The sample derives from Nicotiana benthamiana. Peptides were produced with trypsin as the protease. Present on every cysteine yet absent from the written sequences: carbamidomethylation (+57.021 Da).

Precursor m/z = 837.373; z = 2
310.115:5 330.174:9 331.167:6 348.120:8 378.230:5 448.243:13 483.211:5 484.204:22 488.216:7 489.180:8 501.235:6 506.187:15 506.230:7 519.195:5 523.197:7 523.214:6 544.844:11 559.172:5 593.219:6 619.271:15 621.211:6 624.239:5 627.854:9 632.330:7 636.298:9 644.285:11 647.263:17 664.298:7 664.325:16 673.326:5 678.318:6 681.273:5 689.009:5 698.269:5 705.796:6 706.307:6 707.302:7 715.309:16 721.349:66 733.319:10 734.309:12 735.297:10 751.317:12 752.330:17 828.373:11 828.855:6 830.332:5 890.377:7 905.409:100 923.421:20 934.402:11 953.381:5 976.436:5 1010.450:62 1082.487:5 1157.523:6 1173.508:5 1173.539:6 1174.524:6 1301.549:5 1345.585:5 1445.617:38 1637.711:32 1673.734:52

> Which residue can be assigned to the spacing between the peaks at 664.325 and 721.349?
The gap equals 57.024 and corresponds to glycine (G), which has a residue mass of 57.021.

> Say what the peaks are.
448.243 = y4, 664.325 = y6 +SE, 721.349 = y7 +G, 923.421 = y8 +W[+15.9949], 1010.450 = y9 +S, 1173.508 = y10 +Y, 644.285 = y11²⁺ +N, 1445.617 = y13 +TG, 501.235 = b5, 664.298 = b6 +Y, 751.317 = b7 +S, 953.381 = b8 +W[+15.9949], 905.409 = y8-H2O, 483.211 = b5-H2O, 484.204 = b5-NH3, 647.263 = b6-NH3, 733.319 = b7-H2O, 734.309 = b7-NH3, 636.298 = a6, 828.373 = parent-H2O²⁺, 828.855 = parent-NH3²⁺, 1673.734 = parent

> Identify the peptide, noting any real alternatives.
LDTGNYSW[+15.9949]GSEATTR
Confidence in the match: 0.90
Competing matches: none